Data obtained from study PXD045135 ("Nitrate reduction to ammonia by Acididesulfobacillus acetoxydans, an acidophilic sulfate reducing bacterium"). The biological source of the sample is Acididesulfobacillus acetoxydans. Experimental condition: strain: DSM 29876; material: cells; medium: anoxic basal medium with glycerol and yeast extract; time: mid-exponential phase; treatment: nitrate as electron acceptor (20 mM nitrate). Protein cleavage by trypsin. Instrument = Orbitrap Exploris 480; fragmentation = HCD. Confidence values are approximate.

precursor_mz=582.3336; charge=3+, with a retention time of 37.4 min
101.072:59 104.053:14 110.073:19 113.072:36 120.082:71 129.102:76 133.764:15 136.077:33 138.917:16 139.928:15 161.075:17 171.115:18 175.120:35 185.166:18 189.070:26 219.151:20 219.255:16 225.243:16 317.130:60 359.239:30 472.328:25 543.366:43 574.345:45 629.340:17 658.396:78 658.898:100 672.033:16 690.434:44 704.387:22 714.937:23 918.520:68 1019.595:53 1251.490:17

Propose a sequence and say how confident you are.
GMQIPAKTDLFALLAR
Estimated confidence: 0.99
Other contenders: n/a

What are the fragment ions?
175.120 y1; 359.239 y3; 472.328 y4; 543.366 y5; 690.434 y6; 1019.595 y9; 574.345 y10(2+); 658.396 y12(2+); 714.937 y13(2+); 189.070 b2; 317.130 b3; 161.075 a2; 101.072 immonium Q; 104.053 immonium M; 120.082 immonium F; 658.898 y12(2+)+i